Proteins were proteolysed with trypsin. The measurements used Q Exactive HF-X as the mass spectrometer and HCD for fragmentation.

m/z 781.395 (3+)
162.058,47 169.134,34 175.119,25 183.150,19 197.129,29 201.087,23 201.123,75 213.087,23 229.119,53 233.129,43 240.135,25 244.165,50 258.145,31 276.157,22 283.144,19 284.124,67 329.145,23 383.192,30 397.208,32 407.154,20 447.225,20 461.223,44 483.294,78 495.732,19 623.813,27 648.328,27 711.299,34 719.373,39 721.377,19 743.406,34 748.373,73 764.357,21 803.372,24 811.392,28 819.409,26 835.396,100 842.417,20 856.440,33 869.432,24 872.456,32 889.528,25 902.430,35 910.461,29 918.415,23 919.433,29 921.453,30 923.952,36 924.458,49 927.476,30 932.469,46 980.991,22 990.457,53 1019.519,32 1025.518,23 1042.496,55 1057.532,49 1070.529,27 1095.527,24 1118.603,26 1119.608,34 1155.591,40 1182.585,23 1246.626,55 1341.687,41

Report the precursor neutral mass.
2341.163 Da; that is (m/z − 1.00728) times 3.

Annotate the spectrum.
169.134: a2 | 197.129: b2 | 258.145: y2-H2O | 276.157: y2 | 284.124: PGE internal | 383.192: b4 | 397.208: PGEI internal | 719.373: y6 | 748.373: y20+++ | 842.417: y15++ | 856.440: y7 | 869.432: b16++ | 902.430: b8 | 910.461: y8-NH3 | 923.952: y16++ | 924.458: y16++ iso1 | 927.476: y8 | 1025.518: b19-NH3++ | 1042.496: y9 | 1070.529: b10-H2O | 1155.591: y10 | 1341.687: y12

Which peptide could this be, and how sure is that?
VPGEIYQDVSVLDAHNVMVEK [very strong, 99%]